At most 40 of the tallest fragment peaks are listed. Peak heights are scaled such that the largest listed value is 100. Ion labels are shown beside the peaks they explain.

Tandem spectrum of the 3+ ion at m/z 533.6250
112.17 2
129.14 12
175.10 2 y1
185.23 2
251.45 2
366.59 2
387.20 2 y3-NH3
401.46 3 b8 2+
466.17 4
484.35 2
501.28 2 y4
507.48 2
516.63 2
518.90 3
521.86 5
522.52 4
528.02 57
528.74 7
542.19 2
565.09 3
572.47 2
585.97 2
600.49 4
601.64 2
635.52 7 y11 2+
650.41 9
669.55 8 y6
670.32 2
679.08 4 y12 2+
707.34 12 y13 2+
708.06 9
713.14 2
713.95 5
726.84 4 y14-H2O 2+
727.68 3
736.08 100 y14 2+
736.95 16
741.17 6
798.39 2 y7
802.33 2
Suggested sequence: KGGSTLTREPAPTQR (confidence 0.99)
Mass error: -0.3 ppm; Explained intensity: 46%; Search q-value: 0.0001; Neutral mass: 1597.853 Da; Order not fixed by the main ion series: T5-R8, P10-A11, P12-Q14

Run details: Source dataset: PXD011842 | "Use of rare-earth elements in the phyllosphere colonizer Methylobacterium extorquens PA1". This one is from Methylorubrum extorquens PA1. The digest was prepared with trypsin. The spectra come from Orbitrap Fusion, and fragmentation was by HCD. MS2 resolution: low (0.5 m/z tolerance).